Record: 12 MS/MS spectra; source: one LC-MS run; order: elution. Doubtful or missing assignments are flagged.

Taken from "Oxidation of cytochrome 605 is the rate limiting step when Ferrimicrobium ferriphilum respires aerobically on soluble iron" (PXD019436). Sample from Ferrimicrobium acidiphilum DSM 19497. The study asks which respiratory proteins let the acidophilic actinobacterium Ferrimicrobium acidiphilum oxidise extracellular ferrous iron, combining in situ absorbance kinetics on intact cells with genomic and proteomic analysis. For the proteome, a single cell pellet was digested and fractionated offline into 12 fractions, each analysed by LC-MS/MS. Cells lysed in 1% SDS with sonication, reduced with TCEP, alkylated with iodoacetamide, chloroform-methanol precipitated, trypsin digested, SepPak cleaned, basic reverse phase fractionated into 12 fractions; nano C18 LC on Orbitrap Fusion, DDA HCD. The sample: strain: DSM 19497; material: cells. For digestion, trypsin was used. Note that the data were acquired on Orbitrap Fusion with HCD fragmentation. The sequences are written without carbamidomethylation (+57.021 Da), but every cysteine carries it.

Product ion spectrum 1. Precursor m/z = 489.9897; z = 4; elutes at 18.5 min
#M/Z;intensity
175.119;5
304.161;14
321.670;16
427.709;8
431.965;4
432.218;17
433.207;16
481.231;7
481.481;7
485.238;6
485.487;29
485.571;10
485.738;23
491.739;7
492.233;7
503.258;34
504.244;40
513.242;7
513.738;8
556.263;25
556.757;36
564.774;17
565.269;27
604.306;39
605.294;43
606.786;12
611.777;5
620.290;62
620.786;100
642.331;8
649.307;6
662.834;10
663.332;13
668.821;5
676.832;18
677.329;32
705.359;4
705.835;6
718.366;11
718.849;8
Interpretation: VDRRDPNEEQLTAQ[Deamidated]ER
How sure: 60%
Other contenders: VDRRDPN[Deamidated]EEQLTAQER, probability 25%; VDRRDPNEEQ[Deamidated]LTAQER, probability 5%
Too few site-determining ions to place the modification firmly.
Peaks accounted for (top candidate): y1 = 175.119, y2 = 304.161, b5²⁺ = 321.670, y3 = 433.207, b12³⁺ = 485.238, precursor-H2O⁴⁺ = 485.487, b12³⁺ iso1 = 485.571, precursor-NH3⁴⁺ = 485.738, b8²⁺ = 491.739, y4 = 504.244, b9²⁺ = 556.263, y5 = 605.294, b10-NH3²⁺ = 611.777, b10²⁺ = 620.290, b5 = 642.331, y11-H2O²⁺ = 649.307, b11²⁺ = 676.832, y6 = 718.366, b12-NH3²⁺ = 718.849

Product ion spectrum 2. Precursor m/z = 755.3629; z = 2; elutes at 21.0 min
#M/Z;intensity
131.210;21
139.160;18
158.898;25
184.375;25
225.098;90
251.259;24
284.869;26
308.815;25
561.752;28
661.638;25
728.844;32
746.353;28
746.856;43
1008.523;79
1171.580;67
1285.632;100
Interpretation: SHNYTSVSEGLTSK
How sure: 60%
Peaks accounted for: b2 = 225.098, precursor-H2O²⁺ = 746.353, precursor-NH3²⁺ = 746.856, y10 = 1008.523, y11 = 1171.580, y12 = 1285.632

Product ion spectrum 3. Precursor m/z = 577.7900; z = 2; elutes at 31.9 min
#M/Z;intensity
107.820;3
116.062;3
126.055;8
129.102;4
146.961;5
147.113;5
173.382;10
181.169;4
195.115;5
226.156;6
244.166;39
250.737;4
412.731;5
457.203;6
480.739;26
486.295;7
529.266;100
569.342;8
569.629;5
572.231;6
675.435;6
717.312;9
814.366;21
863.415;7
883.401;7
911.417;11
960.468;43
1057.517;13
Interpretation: PPPFDDLEPK
How sure: 99%
Theoretical neutral mass: 1153.5655 Da
Intensity explained: 73%
Peaks accounted for: y1-H2O = 129.102, y1 = 147.113, b2 = 195.115, y2-H2O = 226.156, y2 = 244.166, y8²⁺ = 480.739, y4 = 486.295, y9²⁺ = 529.266, int. PFDDLE = 717.312, y7 = 863.415, b8 = 911.417, y8 = 960.468, y9 = 1057.517

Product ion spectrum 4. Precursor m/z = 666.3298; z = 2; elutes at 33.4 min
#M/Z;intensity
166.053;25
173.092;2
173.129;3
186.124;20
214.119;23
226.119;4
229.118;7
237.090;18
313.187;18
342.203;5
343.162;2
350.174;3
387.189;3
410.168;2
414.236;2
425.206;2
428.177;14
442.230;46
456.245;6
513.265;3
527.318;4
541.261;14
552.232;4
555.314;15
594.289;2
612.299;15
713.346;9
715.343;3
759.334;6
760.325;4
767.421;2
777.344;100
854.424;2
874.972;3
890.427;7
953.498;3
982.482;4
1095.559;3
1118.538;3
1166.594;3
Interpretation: AAAIDICWAGAGR
How sure: 65%
Peaks accounted for: a3 = 186.124, b3 = 214.119, int. ID = 229.118, int. IDI = 342.203, a5 = 414.236, b5 = 442.230, a6 = 527.318, b6 = 555.314, b7 = 715.343, y7-NH3 = 760.325, y7 = 777.344, y8 = 890.427, y10 = 1118.538

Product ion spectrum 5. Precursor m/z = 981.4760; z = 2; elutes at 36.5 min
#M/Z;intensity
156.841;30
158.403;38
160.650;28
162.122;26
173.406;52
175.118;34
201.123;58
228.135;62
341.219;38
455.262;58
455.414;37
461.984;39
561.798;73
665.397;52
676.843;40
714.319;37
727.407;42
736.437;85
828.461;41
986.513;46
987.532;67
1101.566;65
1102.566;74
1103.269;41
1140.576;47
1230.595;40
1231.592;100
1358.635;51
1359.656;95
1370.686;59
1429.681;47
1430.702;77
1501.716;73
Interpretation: ALFEAAQ[Deamidated]EDSATGGPDLLR
How sure: 95%
Theoretical neutral mass: 1960.9378 Da
Intensity explained: 33%
Peaks accounted for: y1 = 175.118, y7 = 727.407, y8 = 828.461, y10 = 986.513, y11 = 1101.566, y11 iso1 = 1102.566, y12 = 1230.595, y13 = 1359.656, y14 = 1430.702, y15 = 1501.716

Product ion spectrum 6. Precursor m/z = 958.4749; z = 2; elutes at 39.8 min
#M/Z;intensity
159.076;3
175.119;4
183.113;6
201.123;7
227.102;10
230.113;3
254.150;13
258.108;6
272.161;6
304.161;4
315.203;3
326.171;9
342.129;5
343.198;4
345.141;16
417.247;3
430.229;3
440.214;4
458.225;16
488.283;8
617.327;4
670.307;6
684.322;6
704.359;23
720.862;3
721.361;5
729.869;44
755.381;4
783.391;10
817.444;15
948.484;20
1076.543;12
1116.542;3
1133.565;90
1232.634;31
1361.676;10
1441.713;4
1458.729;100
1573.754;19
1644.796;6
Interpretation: ISAADPEVGQMISEAIER
How sure: 99%
Theoretical neutral mass: 1914.9357 Da
Intensity explained: 98%
Peaks accounted for: int. SA = 159.076, y1 = 175.119, b2-H2O = 183.113, b2 = 201.123, int. PE = 227.102, int. SAA = 230.113, b3-H2O = 254.150, int. AAD = 258.108, b3 = 272.161, y2 = 304.161, a4 = 315.203, int. PEV = 326.171, int. DPE = 342.129, b4 = 343.198, int. SAAD = 345.141, y3 = 417.247, a5 = 430.229, b5-H2O = 440.214, b5 = 458.225, y4 = 488.283, y5 = 617.327, b7 = 684.322, y6 = 704.359, y13-H2O²⁺ = 720.862, y13-NH3²⁺ = 721.361, y13²⁺ = 729.869, b8 = 783.391, y7 = 817.444, y8 = 948.484, y9 = 1076.543, y10-NH3 = 1116.542, y10 = 1133.565, y11 = 1232.634, y12 = 1361.676, y13-NH3 = 1441.713, y13 = 1458.729, y14 = 1573.754, y15 = 1644.796

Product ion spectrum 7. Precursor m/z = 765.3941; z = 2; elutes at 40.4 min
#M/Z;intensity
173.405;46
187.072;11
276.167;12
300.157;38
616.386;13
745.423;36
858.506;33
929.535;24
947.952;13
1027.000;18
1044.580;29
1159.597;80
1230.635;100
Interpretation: DAIADN[Deamidated]ALQ[Deamidated]QVLTR
How sure: 90%
Other contenders: DAIADN[Deamidated]ALQQ[Deamidated]VLTR, probability 10%
Too few site-determining ions to place the modification firmly.
Theoretical neutral mass: 1528.7733 Da
Intensity explained: 83%
Peaks accounted for (top candidate): b2 = 187.072, y2 = 276.167, b3 = 300.157, y5 = 616.386, y6 = 745.423, y7 = 858.506, y8 = 929.535, y9 = 1044.580, y10 = 1159.597, y11 = 1230.635

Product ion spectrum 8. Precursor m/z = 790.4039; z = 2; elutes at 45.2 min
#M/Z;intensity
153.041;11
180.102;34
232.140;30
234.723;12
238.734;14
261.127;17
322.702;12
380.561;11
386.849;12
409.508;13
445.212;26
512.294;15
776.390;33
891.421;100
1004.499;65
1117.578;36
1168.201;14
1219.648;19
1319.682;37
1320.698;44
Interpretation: IM[Oxidation]TTLLN[Deamidated]GLATSN[Deamidated]GR
How sure: 90%
Theoretical neutral mass: 1578.7923 Da
Intensity explained: 62%
Peaks accounted for: y2 = 232.140, b2 = 261.127, b4-H2O = 445.212, y8 = 776.390, y9 = 891.421, y10 = 1004.499, y11 = 1117.578, y13 = 1319.682

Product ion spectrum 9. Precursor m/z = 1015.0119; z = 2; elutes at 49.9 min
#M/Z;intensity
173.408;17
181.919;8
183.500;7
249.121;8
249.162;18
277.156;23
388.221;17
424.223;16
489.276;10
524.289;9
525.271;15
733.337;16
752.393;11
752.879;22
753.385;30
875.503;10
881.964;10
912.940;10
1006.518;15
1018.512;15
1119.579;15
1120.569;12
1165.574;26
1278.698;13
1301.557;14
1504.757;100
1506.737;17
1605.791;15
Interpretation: YLFTPEIFTAIEN[Deamidated]TPSGK
How sure: 85%
Theoretical neutral mass: 2028.0092 Da
Intensity explained: 70%
Peaks accounted for: a2 = 249.162, b2 = 277.156, y4 = 388.221, b3 = 424.223, y5 = 489.276, b4 = 525.271, y7 = 733.337, y14²⁺ = 752.879, y14²⁺ iso1 = 753.385, precursor-NH3²⁺ = 1006.518, y10 = 1018.512, y11 = 1165.574, b11-H2O = 1278.698, y14 = 1504.757, y15 = 1605.791

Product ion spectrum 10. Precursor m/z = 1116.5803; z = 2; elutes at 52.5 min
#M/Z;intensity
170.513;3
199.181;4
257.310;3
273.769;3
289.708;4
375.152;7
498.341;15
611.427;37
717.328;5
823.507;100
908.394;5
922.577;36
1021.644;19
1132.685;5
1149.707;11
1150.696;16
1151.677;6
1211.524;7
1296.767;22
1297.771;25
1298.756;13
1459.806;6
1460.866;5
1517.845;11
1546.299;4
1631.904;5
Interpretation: LLGDDSNGYFQ[Deamidated]VVPDLPILR
How sure: 55%
Other contenders: LLGDDSN[Deamidated]GYFQVVPDLPILR, probability 25%
Too few site-determining ions to place the modification firmly.
Peaks accounted for (top candidate): a2 = 199.181, y4 = 498.341, y5 = 611.427, y7 = 823.507, y8 = 922.577, y9 = 1021.644, y10-H2O = 1132.685, y10 = 1150.696, b11 = 1211.524, y11 = 1297.771, y13 = 1517.845, y14 = 1631.904

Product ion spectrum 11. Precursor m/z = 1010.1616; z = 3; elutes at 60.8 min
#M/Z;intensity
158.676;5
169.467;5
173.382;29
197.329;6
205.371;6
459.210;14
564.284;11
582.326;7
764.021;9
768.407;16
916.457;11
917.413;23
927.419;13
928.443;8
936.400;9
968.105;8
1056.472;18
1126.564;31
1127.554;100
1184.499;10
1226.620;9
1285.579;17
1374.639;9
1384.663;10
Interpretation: SAVNPLWFTDNELTDVVPLPQQ[Deamidated]SWDR
How sure: 30%
Other contenders: SAVNPLWFTDNELTDVVPLPQ[Deamidated]QSWDR, probability 30%
Too few site-determining ions to place the modification firmly.
Peaks accounted for (top candidate): y7²⁺ = 459.210, y9²⁺ = 564.284, b6 = 582.326, b7 = 768.407, y7 = 917.413, y9 = 1127.554, y10 = 1226.620, b12 = 1374.639

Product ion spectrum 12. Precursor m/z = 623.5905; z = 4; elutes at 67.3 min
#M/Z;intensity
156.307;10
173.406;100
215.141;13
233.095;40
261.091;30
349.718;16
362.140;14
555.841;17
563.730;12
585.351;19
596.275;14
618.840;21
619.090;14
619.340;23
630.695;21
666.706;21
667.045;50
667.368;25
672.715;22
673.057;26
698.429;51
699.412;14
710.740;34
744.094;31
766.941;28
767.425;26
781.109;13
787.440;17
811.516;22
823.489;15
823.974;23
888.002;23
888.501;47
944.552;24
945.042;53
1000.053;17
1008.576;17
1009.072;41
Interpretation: METLQLEIHDGIGELILNRPAK at M+1
How sure: 99%
Theoretical neutral mass: 2489.3312 Da
Intensity explained: 54%
Peaks accounted for: int. TL = 215.141, a2 = 233.095, b2 = 261.091, y6²⁺ = 349.718, b3 = 362.140, y10²⁺ = 555.841, y5 = 585.351, precursor-H2O⁴⁺ = 618.840, precursor-NH3⁴⁺ = 619.090, precursor-NH3⁴⁺ iso1 = 619.340, y18³⁺ = 672.715, y6 = 698.429, y20³⁺ = 744.094, y14²⁺ = 766.941, y7 = 811.516, y15²⁺ = 823.489, y16²⁺ = 888.002, y16²⁺ iso1 = 888.501, y17²⁺ = 944.552, y18-NH3²⁺ = 1000.053, y18²⁺ = 1008.576, y18²⁺ iso1 = 1009.072